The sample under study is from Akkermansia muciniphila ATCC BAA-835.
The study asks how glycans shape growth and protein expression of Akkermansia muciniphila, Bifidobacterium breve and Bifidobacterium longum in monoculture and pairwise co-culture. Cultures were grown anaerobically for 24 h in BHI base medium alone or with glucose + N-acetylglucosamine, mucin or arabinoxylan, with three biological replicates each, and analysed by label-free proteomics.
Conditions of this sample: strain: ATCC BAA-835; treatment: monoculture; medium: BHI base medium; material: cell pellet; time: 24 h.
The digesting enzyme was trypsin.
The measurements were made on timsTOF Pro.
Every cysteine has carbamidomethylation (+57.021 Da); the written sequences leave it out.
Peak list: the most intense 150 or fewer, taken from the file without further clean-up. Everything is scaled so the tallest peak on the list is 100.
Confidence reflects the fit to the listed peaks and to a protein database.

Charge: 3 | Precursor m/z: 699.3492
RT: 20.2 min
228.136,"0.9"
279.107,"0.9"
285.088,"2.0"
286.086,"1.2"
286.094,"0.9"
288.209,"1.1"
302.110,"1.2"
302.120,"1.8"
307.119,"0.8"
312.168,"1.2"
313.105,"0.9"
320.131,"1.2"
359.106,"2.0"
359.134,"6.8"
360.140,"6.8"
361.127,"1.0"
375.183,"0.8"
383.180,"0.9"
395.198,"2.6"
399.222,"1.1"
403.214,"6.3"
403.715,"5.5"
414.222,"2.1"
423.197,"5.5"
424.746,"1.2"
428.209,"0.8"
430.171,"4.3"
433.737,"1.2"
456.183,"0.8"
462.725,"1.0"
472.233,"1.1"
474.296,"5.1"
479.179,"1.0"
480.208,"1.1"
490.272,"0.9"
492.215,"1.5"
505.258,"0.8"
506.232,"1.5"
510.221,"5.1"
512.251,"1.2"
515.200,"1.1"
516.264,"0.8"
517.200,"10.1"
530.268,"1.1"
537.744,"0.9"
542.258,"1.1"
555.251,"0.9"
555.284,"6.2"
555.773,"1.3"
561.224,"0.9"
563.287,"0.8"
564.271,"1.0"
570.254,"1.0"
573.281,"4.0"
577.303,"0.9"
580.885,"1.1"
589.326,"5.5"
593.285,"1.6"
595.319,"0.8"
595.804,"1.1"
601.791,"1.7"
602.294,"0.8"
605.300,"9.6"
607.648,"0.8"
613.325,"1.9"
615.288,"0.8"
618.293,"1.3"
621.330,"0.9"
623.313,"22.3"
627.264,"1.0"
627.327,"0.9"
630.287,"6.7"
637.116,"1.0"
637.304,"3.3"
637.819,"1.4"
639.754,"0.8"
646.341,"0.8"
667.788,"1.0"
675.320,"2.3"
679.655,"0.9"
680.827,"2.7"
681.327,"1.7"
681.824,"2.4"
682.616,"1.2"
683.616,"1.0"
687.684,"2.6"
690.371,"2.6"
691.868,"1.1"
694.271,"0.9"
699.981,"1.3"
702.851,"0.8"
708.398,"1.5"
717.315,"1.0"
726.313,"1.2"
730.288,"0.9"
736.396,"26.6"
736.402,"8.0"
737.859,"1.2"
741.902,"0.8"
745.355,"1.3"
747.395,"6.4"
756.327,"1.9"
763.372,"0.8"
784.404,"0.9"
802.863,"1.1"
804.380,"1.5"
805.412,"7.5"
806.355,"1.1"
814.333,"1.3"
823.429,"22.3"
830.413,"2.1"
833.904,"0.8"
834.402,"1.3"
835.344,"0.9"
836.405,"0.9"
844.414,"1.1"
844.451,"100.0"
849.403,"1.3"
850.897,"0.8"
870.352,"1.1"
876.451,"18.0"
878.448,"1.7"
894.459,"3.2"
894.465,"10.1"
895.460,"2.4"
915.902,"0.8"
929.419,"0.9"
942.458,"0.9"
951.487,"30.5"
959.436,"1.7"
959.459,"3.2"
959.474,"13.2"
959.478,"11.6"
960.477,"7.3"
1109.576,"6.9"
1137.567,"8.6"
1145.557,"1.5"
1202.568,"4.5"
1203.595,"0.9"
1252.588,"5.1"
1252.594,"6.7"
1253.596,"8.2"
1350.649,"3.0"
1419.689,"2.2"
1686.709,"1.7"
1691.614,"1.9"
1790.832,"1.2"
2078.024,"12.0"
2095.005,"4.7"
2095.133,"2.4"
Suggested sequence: HDAVSIISAGWDPGTDSVIR (99%)
PTMs: none; Elemental formula: C91H142N26O31; Mass error: -3.7 ppm; Protein match: Meso-diaminopimelate D-dehydrogenase (Amuc_0581, B2UPE1); Residues: 105-124; Species: Akkermansia muciniphila
Fragment assignments: 302.110 internal-WD, 359.134 internal-GWD, 403.214 b8-H2O 2+, 403.715 b8-H2O 2+ isotope, 423.197 b4, 430.171 internal-AGWD, 456.183 internal-GWDP, 474.296 y4, 492.215 b5-H2O, 510.221 b5, 564.271 y10-H2O 2+, 573.281 y10 2+, 589.326 y5, 593.285 y11-NH3 2+, 595.319 a6, 601.791 y11 2+, 602.294 y11 2+ isotope, 605.300 b6-H2O, 623.313 b6, 637.304 y12 2+, 675.320 b13 2+, 680.827 y13 2+, 681.327 y13 2+ isotope, 681.824 y13 2+ 2nd isotope, 690.371 y6, 708.398 a7, 736.396 b7, 745.355 b15-H2O 2+, 747.395 y7, 802.863 b16-H2O 2+, 805.412 b8-H2O, 823.429 b8, 844.451 y8, 876.451 b9-H2O, 878.448 y17-NH3 2+, 894.465 b9, 895.460 b9 isotope, 942.458 y9-NH3, 951.487 b10, 959.478 y9, 960.477 y9 isotope, 1109.576 a11, 1137.567 b11, 1145.557 y10, 1202.568 y11, 1252.594 b12, 1253.596 b12 isotope, 1790.832 b18-H2O